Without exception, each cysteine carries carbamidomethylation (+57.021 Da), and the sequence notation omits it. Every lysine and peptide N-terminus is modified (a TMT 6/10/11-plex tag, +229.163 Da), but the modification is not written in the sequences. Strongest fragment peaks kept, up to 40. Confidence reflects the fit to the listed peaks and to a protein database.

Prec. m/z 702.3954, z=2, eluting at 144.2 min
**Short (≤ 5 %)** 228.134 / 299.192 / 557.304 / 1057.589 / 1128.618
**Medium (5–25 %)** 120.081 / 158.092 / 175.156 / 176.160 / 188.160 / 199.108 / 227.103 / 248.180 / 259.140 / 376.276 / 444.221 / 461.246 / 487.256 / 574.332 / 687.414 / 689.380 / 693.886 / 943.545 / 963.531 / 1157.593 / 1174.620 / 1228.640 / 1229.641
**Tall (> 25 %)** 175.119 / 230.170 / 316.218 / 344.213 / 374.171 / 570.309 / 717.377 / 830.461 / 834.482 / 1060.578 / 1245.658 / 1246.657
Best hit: NPEFILGGATR, probability 99%
Mass error: -0.6 ppm; Share of listed intensity explained: 73%; Bond coverage: 9 of 10; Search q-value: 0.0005; Source protein: Calpain-9 (CAPN9, O14815); Location: 76-86; Species: Homo sapiens; Observed mass: 1402.776 Da
Ions assigned: 175.119 = y1, 461.246 = y5, 574.332 = y6, 687.414 = y7, 834.482 = y8, 963.531 = y9, 1060.578 = y10, 344.213 = b1, 570.309 = b3, 717.377 = b4, 830.461 = b5, 943.545 = b6, 1057.589 = b8, 1128.618 = b9, 158.092 = y1-NH3, 259.140 = y2-NH3, 444.221 = y5-NH3, 557.304 = y6-NH3, 316.218 = a1, 689.380 = a4, 693.886 = p-NH3++, 199.108 = internal-PE-CO, 227.103 = internal-PE, 228.134 = internal-LGG, 374.171 = internal-PEF, 487.256 = internal-PEFI, 120.081 = F immonium, 230.170 = tag ion

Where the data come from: Species sampled: Homo sapiens. Conditions of this sample: material: lung tissue; clinical group: never-smoker lung adenocarcinoma without EGFR or ALK alteration; extract: tryptic peptides, high-pH reversed-phase fraction, global proteome; fraction: 7. Proteolysis was carried out with trypsin. Peptides were fragmented with HCD and the spectra were recorded on Q Exactive.